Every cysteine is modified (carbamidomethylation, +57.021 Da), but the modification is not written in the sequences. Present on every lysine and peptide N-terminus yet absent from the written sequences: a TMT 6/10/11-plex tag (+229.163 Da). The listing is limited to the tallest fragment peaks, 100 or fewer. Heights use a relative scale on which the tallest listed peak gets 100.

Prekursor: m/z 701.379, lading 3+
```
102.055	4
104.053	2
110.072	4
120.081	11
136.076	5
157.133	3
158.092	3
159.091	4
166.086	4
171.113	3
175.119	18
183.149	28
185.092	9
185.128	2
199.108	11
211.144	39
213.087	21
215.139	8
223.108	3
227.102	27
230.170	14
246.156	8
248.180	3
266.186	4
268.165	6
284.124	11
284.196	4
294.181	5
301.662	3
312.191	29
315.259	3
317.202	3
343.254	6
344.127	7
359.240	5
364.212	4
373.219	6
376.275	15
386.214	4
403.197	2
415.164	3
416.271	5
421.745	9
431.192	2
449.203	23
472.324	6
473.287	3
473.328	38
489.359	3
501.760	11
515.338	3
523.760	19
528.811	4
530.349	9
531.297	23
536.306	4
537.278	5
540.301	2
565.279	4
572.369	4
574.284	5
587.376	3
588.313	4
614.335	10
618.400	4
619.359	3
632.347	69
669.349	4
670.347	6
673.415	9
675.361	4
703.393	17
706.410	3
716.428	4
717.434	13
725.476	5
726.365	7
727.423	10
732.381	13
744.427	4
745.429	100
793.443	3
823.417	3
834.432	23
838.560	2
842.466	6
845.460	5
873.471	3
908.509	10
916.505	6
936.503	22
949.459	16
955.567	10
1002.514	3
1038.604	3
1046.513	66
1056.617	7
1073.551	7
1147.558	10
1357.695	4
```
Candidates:
1) SVDTLPLTPDMACILAR (95%)
2) SVDTLPLTPDMCAILAR (5%)
These differ by one swap of neighbours.
Formula: C88[13C]4H157N22[15N]O28S2
Backbone bonds with an ion: 14 of 16
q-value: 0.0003
Precursor neutral mass: 2101.115 Da
Assignments for the first candidate: M immonium = 104.053, LA-CO internal = 157.133, y1-NH3 = 158.092, TP-CO internal = 171.113, y1 = 175.119, LP-CO internal = 183.149, PD-CO internal = 185.092, LA internal = 185.128, TP internal = 199.108, LP internal = 211.144, PD internal = 213.087, TL internal = 215.139, whole tag = 230.170, y2 = 246.156, TLP-H2O internal = 294.181, TLP internal = 312.191, b1 = 317.202, PDM internal = 344.127, y3 = 359.240, PDMA internal = 415.164, b2 = 416.271, y4 = 472.324, y9^2 = 523.760, b3 = 531.297, y10-H2O^2 = 565.279, y10^2 = 574.284, b4-H2O = 614.335, b4 = 632.347, y12-H2O^2 = 670.347, y6 = 703.393, a5 = 717.434, b5-H2O = 727.423, b5 = 745.429, y7 = 834.432, y8 = 949.459, b7 = 955.567, b8-H2O = 1038.604, y9 = 1046.513, b8 = 1056.617, y10 = 1147.558, y12 = 1357.695

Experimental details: Species: Oceanidesulfovibrio marinus. Proteolytic enzyme: trypsin. Spectra from Q Exactive Plus, fragmentation method HCD.